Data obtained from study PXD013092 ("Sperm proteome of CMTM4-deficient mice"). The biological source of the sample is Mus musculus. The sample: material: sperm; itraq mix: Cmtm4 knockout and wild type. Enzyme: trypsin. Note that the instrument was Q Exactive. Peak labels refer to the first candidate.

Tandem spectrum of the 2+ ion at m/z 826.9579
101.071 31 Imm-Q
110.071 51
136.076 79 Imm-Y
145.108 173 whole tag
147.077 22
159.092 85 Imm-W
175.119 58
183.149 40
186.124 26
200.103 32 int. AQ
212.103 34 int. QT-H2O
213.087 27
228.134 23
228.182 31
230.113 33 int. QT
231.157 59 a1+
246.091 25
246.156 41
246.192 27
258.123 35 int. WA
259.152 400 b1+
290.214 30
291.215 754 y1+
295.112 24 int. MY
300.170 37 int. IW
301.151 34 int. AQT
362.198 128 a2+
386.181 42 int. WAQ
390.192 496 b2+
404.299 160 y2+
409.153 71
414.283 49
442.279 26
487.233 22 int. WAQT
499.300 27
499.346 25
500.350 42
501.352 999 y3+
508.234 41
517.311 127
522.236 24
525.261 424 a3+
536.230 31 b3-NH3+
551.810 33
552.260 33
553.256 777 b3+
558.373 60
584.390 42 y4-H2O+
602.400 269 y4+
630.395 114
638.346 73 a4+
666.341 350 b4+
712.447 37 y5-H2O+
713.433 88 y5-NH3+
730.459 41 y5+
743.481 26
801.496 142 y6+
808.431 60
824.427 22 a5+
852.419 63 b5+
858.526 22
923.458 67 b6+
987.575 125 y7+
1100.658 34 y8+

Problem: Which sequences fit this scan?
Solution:
1. [+144.1021]-NMYIWAQTPIK[+144.1021]	very high